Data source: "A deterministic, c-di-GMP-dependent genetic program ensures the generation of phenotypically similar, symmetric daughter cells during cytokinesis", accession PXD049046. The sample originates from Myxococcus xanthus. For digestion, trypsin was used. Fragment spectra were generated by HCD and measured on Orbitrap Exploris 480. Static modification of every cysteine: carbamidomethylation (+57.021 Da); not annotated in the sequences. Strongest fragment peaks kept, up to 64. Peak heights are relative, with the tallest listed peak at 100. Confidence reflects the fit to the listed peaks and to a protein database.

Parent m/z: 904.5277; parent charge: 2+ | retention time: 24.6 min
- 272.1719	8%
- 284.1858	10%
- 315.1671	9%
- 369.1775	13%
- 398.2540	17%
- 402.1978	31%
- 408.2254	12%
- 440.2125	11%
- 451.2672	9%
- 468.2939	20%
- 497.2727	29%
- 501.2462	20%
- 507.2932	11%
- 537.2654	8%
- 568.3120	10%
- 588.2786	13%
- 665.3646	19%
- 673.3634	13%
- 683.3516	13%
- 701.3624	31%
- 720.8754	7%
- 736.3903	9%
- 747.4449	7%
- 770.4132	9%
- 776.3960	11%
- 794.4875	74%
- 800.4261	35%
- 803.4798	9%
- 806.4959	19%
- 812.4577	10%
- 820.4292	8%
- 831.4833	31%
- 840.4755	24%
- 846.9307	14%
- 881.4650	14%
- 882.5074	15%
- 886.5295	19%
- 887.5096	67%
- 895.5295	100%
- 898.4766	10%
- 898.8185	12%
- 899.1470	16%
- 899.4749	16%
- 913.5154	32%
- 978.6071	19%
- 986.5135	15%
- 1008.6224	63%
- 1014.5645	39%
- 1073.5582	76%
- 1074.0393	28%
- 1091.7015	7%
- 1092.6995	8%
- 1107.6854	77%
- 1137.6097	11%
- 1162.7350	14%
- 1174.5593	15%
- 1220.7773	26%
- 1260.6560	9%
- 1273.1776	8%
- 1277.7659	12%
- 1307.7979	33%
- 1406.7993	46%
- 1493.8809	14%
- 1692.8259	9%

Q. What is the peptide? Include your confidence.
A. KGEWSIVLTPTKPVPR (confident)

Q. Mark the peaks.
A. y2 = 272.1719, b3 = 315.1671, y4-NH3 = 451.2672, y4 = 468.2939, b4 = 501.2462, b5 = 588.2786, a6 = 673.3634, b6-H2O = 683.3516, b6 = 701.3624, y13++ = 747.4449, y7 = 794.4875, b7 = 800.4261, y15++ = 840.4755, y8 = 895.5295, b8 = 913.5154, y9 = 1008.6224, b9 = 1014.5645, y10 = 1107.6854, y11 = 1220.7773, y12 = 1307.7979, y13 = 1493.8809

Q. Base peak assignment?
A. The signal at m/z 895.5295 is annotated y8: the last 8 residues (TPTKPVPR), charge 1+.

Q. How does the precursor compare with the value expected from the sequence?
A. Since the calculated m/z is 904.5251, the error works out to +2.9 ppm.